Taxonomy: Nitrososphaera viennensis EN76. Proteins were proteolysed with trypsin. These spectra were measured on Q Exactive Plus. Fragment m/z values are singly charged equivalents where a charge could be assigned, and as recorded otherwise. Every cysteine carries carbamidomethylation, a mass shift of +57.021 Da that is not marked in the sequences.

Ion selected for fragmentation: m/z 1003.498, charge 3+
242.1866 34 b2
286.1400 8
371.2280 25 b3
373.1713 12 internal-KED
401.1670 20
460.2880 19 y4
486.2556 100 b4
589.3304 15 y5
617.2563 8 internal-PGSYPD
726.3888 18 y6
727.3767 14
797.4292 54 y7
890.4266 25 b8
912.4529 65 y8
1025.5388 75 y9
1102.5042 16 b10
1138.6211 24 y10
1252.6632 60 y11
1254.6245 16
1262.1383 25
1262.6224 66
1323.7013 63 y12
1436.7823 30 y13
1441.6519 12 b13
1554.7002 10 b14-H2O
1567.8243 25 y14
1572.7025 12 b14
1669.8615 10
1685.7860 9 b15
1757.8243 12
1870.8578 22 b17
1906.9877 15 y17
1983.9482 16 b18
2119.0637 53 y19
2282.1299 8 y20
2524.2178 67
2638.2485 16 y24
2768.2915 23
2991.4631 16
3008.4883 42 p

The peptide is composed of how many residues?
Peptide length = 27 residues.

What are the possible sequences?
LKEDPGSYPDTHTMLANLLDAHEATIR
Assignment confidence: very strong, 99%